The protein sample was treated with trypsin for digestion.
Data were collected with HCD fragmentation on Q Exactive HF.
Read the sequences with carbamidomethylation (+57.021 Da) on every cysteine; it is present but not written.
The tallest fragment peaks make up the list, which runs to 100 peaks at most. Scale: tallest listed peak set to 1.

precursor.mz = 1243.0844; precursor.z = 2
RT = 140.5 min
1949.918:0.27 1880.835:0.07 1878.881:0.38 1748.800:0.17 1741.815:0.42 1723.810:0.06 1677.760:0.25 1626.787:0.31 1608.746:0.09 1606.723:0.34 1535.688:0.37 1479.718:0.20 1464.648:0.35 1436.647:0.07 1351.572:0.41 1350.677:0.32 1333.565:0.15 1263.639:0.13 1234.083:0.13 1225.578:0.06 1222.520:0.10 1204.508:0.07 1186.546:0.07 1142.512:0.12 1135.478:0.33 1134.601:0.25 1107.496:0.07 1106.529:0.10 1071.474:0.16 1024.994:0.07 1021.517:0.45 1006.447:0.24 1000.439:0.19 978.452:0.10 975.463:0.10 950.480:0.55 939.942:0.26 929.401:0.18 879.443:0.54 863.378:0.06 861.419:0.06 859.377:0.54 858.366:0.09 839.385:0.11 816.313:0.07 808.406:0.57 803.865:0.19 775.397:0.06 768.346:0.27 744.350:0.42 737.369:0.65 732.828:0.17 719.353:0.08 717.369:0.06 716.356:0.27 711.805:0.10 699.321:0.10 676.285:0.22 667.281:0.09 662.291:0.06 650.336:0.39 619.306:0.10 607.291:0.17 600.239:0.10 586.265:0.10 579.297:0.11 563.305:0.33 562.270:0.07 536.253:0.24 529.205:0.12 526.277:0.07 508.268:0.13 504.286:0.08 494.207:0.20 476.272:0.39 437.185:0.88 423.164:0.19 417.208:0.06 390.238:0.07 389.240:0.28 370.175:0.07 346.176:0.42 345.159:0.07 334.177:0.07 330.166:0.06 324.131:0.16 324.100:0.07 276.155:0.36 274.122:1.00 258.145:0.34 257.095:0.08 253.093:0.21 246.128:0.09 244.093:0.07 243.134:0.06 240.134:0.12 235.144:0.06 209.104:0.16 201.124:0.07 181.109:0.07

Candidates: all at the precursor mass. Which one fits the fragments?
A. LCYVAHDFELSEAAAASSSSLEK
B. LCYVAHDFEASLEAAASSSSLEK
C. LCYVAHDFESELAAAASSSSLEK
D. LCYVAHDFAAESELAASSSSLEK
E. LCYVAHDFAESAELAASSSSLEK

Best fit: C
How many b and y ions match? 39 for A, 35 for B, 42 for C, 30 for D and 30 for E.

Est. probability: 99%
Assigned peaks: 274.122 -> b2 | 437.185 -> b3 | 737.369 -> y7 | 808.406 -> y8 | 950.480 -> y10 | 879.443 -> y9 | 859.377 -> b7 | 1021.517 -> y11 | 1741.815 -> y17 | 744.350 -> b6 | 1351.572 -> b11 | 650.336 -> y6 | 476.272 -> y4 | 1878.881 -> y18 | 1535.688 -> b13 | 276.155 -> y2 | 1464.648 -> b12 | 1606.723 -> b14 | 258.145 -> y2-H2O | 563.305 -> y5 | 1350.677 -> y14 | 1626.787 -> y16 | 389.240 -> y3 | 768.346 -> b13²⁺ | 1949.918 -> y19 | 716.356 -> a6 | 939.942 -> y18²⁺ | 1677.760 -> b15 | 1134.601 -> y12 | 1006.447 -> b8 | 536.253 -> b4 | 676.285 -> b11²⁺ | 253.093 -> internal HD | 1479.718 -> y15 | 494.207 -> internal CYVA | 803.865 -> b14²⁺ | 732.828 -> b12²⁺ | 607.291 -> b5 | 1748.800 -> b16 | 209.104 -> internal AH | 324.131 -> internal AHD | 1333.565 -> b11-H2O | 1234.083 -> parent-H2O²⁺ | 1263.639 -> y13 | 529.205 -> internal HDFE | 839.385 -> b15²⁺ | 579.297 -> a5 | 975.463 -> y19²⁺ | 1106.529 -> y21²⁺ | 978.452 -> a8 | 1222.520 -> b10 | 246.128 -> a2 | 667.281 -> b11-H2O²⁺ | 719.353 -> y7-H2O | 324.100 -> internal CY | 1186.546 -> y22²⁺ | 1436.647 -> a12 | 1024.994 -> y20²⁺ | 201.124 -> internal SL | 181.109 -> internal AH-CO | 1204.508 -> b10-H2O | 334.177 -> internal YVA | 243.134 -> internal EL | 330.166 -> internal SEL | 1723.810 -> y17-H2O